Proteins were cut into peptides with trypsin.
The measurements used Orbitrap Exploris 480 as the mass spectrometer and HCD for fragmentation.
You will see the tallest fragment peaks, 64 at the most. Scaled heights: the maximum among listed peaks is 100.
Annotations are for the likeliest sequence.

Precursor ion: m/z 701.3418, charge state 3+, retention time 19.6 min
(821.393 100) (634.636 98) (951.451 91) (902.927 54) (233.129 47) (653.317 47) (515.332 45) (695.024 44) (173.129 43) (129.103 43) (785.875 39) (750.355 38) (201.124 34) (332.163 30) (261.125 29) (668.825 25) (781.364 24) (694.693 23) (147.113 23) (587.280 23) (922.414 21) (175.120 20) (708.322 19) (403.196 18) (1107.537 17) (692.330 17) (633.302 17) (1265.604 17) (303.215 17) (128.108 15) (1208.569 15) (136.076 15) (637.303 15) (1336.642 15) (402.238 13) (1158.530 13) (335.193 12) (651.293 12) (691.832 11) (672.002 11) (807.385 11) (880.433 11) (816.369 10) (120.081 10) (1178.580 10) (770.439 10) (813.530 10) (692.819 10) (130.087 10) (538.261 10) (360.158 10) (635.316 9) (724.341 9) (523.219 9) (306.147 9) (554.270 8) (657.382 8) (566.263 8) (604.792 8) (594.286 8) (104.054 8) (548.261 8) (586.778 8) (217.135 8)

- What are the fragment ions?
  y1 147.11
y3 335.19
y7 708.32
y8 807.39
y9 922.41
y11 1107.54
y11^2 554.27
y12 1178.58
y13 1265.60
y13^2 633.30
y14 1336.64
y14^2 668.83
y15^2 750.36
y16^2 785.88
y17^2 821.39
y18^2 902.93
y19^2 951.45
y19^3 634.64
b2 201.12
y1-H2O 129.10
y1-NH3 130.09
a2 173.13
PY-CO internal 233.13
PY internal 261.13
YAA internal 306.15
PYA internal 332.16
PYAAY internal 566.26
PYAAYA internal 637.30
imm(Y) 136.08

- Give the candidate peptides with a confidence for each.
  VTPYAAYASAGKDVNGSDSTK (prob. 99%)